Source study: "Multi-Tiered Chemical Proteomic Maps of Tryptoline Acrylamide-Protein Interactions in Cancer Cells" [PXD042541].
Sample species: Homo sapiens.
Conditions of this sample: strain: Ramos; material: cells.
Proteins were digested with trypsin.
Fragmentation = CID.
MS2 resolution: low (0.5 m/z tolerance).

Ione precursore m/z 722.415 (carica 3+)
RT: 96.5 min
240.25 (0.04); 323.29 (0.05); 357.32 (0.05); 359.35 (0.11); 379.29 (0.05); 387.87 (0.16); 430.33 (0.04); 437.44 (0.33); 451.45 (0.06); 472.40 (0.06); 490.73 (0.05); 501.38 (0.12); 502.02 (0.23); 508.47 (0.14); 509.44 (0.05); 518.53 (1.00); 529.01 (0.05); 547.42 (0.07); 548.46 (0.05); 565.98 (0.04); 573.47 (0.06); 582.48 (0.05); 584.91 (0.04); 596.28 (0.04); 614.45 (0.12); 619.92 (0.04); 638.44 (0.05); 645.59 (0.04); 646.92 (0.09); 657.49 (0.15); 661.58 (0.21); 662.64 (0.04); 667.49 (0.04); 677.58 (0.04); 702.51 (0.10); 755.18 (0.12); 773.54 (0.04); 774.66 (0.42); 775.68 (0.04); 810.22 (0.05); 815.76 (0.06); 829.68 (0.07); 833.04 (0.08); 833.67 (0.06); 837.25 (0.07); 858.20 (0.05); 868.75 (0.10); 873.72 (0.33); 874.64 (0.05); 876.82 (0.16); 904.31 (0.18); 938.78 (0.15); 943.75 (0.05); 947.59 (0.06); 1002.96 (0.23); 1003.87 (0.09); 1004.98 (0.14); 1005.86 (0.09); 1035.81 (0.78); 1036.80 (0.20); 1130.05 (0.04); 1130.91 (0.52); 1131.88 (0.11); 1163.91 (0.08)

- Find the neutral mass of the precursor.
  2164.223 Da, from (m/z − 1.00728) × 3.

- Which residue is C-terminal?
  R = arginine.

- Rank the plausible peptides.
  1) (+304.21)-DAGLLVEQPPLAGVAASPR | 99%

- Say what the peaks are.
  518.53: y11++, 1035.81: y11, 1130.91: b8, 774.66: b5, 437.44: b6++, 873.72: b6 or y18++, 502.02: b7++, 661.58: b4, 1036.80: y11 iso1, 904.31: b16++, 387.87: b5++, 938.78: y10 or b17-H2O++, 657.49: y7, 755.18: b12++, 501.38: y5, 614.45: b9++, 359.35: y3, 1131.88: b8 iso1, 868.75: b15++, 646.92: y13++, 833.04: b14++, 1163.91: y12, 430.33: y4, 775.68: b5 iso1, 662.64: b4 iso1